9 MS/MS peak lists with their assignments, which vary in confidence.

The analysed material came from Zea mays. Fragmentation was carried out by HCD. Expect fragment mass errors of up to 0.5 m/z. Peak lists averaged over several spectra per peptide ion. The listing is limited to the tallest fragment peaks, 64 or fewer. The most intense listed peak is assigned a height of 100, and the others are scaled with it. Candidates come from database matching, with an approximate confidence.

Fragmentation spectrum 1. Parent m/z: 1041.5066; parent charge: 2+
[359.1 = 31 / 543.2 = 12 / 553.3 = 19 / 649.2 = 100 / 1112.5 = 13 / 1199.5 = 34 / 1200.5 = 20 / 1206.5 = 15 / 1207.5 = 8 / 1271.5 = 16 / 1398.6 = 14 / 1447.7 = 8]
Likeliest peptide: AISAEVLQASFNTTPEM[Oxidation]EK
Reliability: 0.60
Other possibilities: none found
Identified fragments: 649.2 [y5] | 1112.5 [y9] | 1199.5 [y10] | 1398.6 [y12] | 553.3 [b6-H2O] | 543.2 [a6] | 1200.5 [y10 13C]

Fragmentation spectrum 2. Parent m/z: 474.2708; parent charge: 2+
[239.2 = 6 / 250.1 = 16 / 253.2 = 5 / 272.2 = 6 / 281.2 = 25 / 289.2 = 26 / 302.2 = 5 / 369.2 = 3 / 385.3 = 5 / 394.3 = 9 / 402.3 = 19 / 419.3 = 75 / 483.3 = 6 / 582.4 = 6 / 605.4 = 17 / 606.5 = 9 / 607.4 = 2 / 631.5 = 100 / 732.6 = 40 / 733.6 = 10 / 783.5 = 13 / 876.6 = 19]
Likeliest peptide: AGSTIVIMR
Reliability: 0.99
Other possibilities: none found
Mods: none
Identified fragments: 419.3 [y3] | 631.5 [y5] | 732.6 [y6] | 876.6 [y8] | 289.2 [y2-NH3 or a4] | 402.3 [y3-NH3 or a5] | 733.6 [y6 13C]

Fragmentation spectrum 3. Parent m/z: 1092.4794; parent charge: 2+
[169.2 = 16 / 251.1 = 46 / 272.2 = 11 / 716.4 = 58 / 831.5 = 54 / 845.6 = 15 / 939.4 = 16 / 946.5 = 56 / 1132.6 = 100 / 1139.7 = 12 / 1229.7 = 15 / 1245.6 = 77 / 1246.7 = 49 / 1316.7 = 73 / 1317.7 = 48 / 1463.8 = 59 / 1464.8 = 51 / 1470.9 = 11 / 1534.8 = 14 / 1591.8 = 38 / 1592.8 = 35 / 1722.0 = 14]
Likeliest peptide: DYGQEGAFALWDDLSPEDR
Reliability: 0.99
Other possibilities: none found
Mods: none
Identified fragments: 716.4 [y6] | 831.5 [y7] | 946.5 [y8] | 1132.6 [y9] | 1245.6 [y10] | 1316.7 [y11] | 1463.8 [y12] | 1534.8 [y13] | 1591.8 [y14] | 939.4 [b9] | 272.2 [y2-H2O] | 251.1 [a2] | 1246.7 [y10 13C] | 1317.7 [y11 13C] | 1464.8 [y12 13C] | 1592.8 [y14 13C]

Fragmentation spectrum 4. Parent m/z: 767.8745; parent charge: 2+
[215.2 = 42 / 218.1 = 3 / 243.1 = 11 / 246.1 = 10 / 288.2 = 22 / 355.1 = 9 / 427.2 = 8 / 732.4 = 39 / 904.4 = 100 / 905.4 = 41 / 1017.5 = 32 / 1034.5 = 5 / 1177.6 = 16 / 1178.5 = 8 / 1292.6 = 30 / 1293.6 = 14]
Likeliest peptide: EIDC[Carbamidomethyl]LTATVDEIR
Reliability: 0.99
Other possibilities: none found
Mods: carbamidomethylation on C4
Identified fragments: 288.2 [y2] | 732.4 [y6] | 904.4 [y8] | 1017.5 [y9] | 1177.6 [y10] | 1292.6 [y11] | 243.1 [b2] | 215.2 [a2] | 905.4 [y8 13C] | 1178.5 [y10 13C] | 1293.6 [y11 13C]

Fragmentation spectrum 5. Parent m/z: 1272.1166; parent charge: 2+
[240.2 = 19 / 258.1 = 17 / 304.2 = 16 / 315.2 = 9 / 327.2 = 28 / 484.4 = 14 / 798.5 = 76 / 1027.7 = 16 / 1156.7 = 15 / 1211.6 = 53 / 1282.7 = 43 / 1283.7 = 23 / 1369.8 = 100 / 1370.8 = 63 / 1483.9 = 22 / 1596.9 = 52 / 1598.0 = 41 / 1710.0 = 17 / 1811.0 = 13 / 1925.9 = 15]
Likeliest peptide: EQSSSVDTLNLSAANLDSFFIER
Reliability: 0.90
Other possibilities: none found
Mods: none
Identified fragments: 304.2 [y2] | 798.5 [y6] | 1211.6 [y10] | 1282.7 [y11] | 1369.8 [y12] | 1596.9 [y14] | 1710.0 [y15] | 1811.0 [y16] | 1925.9 [y17] | 258.1 [b2] | 240.2 [b2-H2O] | 327.2 [b3-H2O] | 1156.7 [b11-H2O] | 1283.7 [y11 13C] | 1370.8 [y12 13C] | 1598.0 [y14 13C]

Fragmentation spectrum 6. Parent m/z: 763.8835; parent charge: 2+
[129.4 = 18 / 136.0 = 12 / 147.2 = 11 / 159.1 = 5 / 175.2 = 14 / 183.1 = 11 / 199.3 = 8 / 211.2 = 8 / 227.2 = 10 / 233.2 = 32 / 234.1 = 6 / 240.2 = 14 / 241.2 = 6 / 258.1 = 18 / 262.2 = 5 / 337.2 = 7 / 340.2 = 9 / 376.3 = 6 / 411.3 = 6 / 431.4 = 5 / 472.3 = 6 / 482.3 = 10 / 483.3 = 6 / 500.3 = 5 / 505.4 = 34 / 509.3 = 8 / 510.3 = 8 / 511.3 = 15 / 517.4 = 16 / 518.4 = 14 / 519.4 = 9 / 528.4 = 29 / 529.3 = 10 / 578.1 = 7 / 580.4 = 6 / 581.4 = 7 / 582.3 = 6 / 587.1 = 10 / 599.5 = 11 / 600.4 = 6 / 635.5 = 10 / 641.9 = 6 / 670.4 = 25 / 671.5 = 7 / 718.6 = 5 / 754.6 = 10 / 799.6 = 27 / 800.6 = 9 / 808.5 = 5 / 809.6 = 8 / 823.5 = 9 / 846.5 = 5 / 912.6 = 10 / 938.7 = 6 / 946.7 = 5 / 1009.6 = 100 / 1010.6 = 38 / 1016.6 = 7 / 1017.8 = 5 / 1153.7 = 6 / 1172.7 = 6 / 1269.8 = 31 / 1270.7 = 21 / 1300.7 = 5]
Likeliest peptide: EQPYPLEAAPGAQR
Reliability: 0.99
Other possibilities: none found
Mods: none
Identified fragments: 175.2 [y1] | 431.4 [y4] | 528.4 [y5] | 599.5 [y6] | 670.4 [y7] | 799.6 [y8] | 912.6 [y9] | 1009.6 [y10] | 505.4 [y10++] | 1172.7 [y11] | 587.1 [y11++] | 1269.8 [y12] | 635.5 [y12++] | 258.1 [b2] | 1153.7 [b11] | 511.3 [y5-NH3] | 581.4 [y6-H2O] | 240.2 [b2-H2O] | 337.2 [b3-H2O] | 500.3 [b4-H2O] | 529.3 [y5 13C] | 600.4 [y6 13C] | 671.5 [y7 13C] | 800.6 [y8 13C] | 1010.6 [y10 13C] | 1270.7 [y12 13C]

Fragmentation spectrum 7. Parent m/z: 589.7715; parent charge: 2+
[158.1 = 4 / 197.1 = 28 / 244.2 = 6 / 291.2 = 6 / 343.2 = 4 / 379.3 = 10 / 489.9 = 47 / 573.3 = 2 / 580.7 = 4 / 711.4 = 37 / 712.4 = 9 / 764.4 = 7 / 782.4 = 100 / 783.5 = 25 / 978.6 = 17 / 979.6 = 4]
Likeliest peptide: EAPVASMDSSGK
Reliability: 0.90
Other possibilities: none found
Mods: none
Identified fragments: 291.2 [y3] | 711.4 [y7] | 782.4 [y8] | 978.6 [y10] | 489.9 [y10++] | 764.4 [y8-H2O] | 379.3 [b4-H2O] | 580.7 [precursor-H2O++] | 712.4 [y7 13C] | 979.6 [y10 13C]

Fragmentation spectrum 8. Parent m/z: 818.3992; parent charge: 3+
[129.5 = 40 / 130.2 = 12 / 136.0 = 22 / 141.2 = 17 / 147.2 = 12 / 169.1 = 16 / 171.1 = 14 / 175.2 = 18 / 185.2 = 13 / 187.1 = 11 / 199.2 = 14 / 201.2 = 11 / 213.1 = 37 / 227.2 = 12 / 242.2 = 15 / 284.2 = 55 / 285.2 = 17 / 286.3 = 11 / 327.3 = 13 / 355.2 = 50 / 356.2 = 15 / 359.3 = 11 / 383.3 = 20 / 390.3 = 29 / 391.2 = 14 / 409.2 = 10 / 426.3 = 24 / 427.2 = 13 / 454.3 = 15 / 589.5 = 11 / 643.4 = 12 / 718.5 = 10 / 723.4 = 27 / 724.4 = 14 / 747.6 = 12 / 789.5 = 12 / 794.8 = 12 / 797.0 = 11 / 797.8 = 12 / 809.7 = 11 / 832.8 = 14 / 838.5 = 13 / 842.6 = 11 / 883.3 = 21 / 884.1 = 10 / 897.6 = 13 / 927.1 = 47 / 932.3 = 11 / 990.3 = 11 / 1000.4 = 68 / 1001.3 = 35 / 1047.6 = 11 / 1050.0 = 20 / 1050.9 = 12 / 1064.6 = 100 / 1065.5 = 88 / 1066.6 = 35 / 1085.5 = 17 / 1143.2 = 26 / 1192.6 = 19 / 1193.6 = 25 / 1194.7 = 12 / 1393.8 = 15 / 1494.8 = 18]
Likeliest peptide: APDAVFSTAVTSLKPEDAFDTN[Deamidated]R
Reliability: 0.99
Other possibilities: none found
Mods: deamidation on N22; From protein: 3-deoxy-manno-octulosonate cytidylyltransferase (KDSB, Q9M4G3)
Identified fragments: 175.2 [y1] | 391.2 [y3] | 724.4 [y6] | 1065.5 [y9] | 1193.6 [y10] | 1393.8 [y12] | 1494.8 [y13] | 797.8 [y14++] | 589.5 [y16+++] | 927.1 [y17++] | 1000.4 [y18++] | 1050.0 [y19++] | 1085.5 [y20++] | 1143.2 [y21++] | 169.1 [b2] | 284.2 [b3] | 355.2 [b4] | 454.3 [b5] | 789.5 [b8] | 141.2 [a2] | 426.3 [a5] | 327.3 [y5++ or a4] | 356.2 [b4 13C] | 1066.6 [y9 13C] | 1194.7 [y10 13C]

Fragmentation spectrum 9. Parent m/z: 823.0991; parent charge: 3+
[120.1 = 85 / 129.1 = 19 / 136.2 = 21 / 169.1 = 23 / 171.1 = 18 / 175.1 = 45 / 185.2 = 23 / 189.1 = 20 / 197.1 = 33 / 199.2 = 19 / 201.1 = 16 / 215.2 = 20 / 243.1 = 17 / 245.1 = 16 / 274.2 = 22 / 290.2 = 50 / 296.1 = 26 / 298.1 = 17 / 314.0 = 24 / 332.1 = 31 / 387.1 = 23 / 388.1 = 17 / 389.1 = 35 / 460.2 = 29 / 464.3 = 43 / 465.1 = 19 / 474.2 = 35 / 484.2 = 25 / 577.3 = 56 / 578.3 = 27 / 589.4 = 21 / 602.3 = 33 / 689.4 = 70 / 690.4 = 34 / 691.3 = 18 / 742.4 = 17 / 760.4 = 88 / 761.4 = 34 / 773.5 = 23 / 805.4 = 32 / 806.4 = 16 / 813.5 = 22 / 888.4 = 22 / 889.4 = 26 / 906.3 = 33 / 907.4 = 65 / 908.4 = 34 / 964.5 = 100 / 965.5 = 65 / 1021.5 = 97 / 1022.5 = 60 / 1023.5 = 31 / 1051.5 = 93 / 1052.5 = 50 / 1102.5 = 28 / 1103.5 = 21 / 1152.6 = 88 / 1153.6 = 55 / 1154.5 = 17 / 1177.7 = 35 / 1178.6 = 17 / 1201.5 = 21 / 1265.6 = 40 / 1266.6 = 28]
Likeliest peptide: AAFVASN[Deamidated]SGTPVVITSGFASQSIVR
Reliability: 0.90
Other possibilities: AAFVASNSGTPVVITSGFASQ[Deamidated]SIVR, 0.10
Mods: deamidation on N7
Identified fragments, assuming the first: 175.1 [y1] | 274.2 [y2] | 387.1 [y3] | 474.2 [y4] | 602.3 [y5] | 689.4 [y6] | 760.4 [y7] | 964.5 [y9] | 1051.5 [y10] | 1152.6 [y11] | 1265.6 [y12] | 290.2 [b3] | 389.1 [b4] | 460.2 [b5] | 742.4 [y7-H2O] | 889.4 [b10-H2O or y8-H2O] | 907.4 [y8 or b10] | 120.1 [imm. F] | 690.4 [y6 13C] | 761.4 [y7 13C] | 965.5 [y9 13C] | 1052.5 [y10 13C] | 1153.6 [y11 13C] | 1266.6 [y12 13C]